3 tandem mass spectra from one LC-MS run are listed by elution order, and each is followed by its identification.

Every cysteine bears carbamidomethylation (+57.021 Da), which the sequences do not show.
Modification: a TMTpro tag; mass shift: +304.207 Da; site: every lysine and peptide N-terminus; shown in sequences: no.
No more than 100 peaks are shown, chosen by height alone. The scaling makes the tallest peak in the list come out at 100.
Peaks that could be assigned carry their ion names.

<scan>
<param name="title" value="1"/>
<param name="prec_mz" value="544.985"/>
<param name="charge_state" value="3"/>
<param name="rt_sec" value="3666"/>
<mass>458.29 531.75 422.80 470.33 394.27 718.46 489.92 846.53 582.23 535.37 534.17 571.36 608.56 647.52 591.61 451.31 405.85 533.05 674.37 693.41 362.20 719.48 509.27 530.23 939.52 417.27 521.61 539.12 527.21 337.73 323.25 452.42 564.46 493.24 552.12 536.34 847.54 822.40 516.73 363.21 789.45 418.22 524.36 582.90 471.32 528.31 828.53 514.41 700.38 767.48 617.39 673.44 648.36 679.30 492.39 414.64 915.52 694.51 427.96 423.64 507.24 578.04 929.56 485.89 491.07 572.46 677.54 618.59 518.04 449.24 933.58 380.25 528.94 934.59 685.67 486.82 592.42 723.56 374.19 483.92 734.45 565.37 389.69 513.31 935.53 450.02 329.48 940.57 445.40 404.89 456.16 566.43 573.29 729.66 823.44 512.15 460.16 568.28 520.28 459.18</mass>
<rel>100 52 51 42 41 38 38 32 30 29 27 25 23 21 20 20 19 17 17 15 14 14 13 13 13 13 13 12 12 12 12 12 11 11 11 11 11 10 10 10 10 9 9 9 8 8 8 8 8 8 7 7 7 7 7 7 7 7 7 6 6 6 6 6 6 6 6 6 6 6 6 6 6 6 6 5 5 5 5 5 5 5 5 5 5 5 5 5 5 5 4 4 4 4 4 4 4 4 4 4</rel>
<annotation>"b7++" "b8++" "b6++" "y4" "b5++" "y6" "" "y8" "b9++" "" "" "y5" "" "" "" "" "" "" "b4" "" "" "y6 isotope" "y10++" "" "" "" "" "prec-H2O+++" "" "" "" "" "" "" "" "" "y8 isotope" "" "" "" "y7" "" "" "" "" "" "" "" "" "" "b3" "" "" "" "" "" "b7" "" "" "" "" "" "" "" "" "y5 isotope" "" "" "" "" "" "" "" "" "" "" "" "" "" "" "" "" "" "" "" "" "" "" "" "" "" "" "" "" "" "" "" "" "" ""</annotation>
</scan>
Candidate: SPQGLGAFTPVVR [0.99]
Modified residues: only the fixed ones; Elemental formula: C68[13C]7H122N18[15N]2O20; Theoretical neutral mass: 1631.9320 Da; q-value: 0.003; Measured neutral mass: 1631.933 Da; Order not fixed by the main ion series: S1-Q3, P10-R13

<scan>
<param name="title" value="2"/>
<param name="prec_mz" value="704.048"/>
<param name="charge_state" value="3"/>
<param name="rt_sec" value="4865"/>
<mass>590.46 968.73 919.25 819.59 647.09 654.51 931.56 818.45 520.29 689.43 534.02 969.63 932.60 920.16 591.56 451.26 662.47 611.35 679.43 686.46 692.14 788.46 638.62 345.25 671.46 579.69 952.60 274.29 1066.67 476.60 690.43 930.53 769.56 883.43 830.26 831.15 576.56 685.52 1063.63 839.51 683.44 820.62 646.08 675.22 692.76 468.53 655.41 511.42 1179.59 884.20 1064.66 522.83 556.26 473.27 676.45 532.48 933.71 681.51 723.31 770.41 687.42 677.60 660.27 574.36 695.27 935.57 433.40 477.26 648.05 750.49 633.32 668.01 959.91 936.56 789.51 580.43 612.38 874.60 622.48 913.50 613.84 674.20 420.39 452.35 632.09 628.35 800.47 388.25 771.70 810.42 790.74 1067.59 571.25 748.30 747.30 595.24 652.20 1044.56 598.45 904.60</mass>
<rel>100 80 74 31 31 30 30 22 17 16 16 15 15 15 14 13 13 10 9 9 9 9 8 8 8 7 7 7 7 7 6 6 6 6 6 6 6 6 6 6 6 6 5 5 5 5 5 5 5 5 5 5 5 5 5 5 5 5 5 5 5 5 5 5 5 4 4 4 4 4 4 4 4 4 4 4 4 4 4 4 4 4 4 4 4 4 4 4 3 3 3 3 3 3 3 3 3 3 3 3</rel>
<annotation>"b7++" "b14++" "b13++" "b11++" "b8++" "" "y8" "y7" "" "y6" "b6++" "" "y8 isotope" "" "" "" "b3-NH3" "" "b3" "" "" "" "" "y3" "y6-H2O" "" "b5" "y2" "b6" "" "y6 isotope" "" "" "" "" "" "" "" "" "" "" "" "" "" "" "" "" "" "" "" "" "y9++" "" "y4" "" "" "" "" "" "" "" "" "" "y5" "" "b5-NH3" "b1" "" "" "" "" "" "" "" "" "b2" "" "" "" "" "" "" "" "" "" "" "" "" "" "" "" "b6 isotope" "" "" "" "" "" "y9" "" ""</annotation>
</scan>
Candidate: QFVCINILEDTQAVR [0.99]
Modified residues: only the fixed ones; Elemental formula: C86[13C]7H153N23[15N]2O28S; Theoretical neutral mass: 2109.1213 Da; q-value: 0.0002; Measured neutral mass: 2109.122 Da; Order not fixed by the main ion series: C4-I5

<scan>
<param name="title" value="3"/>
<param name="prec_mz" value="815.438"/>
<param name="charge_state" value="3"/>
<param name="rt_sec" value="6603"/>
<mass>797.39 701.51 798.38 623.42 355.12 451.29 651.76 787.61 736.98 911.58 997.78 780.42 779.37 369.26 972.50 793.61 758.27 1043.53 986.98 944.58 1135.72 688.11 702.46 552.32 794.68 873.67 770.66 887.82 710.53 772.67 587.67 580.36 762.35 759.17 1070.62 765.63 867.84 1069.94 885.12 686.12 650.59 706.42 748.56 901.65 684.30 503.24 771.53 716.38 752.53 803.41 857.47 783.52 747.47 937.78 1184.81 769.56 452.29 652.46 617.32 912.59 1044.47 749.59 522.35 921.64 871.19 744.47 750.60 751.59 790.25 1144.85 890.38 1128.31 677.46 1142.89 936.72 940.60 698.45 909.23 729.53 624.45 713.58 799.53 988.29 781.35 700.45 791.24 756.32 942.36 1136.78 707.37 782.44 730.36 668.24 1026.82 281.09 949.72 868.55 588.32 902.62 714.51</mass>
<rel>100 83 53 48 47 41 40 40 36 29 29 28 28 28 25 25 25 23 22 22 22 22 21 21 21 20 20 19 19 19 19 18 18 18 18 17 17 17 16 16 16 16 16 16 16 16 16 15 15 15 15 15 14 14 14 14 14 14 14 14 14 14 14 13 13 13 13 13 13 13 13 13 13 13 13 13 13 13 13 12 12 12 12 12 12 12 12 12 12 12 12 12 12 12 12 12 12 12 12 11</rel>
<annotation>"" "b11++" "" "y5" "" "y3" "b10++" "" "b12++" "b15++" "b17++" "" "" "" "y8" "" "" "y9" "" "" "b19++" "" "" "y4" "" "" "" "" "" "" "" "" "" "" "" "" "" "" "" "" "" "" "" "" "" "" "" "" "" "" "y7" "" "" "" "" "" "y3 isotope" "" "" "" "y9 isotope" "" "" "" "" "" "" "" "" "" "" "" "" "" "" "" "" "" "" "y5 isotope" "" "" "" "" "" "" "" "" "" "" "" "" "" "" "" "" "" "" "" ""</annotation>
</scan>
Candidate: LGELQSELAGVADFSATYLR [0.90]
Modified residues: only the fixed ones; Elemental formula: C103[13C]7H175N25[15N]2O35; Theoretical neutral mass: 2443.2919 Da; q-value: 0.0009; Measured neutral mass: 2443.292 Da; Order not fixed by the main ion series: L1-G10, F14-S15, Y18-L19

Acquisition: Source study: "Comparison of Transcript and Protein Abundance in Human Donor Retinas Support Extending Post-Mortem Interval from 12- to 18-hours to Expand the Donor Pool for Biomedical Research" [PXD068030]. Sample organism: Homo sapiens. Recorded for this sample: material: retina (macular punch inferior to fovea); mixed in multiplex: post-mortem interval 12 h and 18 h, 7 donors; fraction: high pH fraction 29% acetonitrile. Digestion of the proteins employed trypsin. These are CID spectra acquired on Orbitrap Eclipse. Fragment m/z values are accurate only to about 0.5.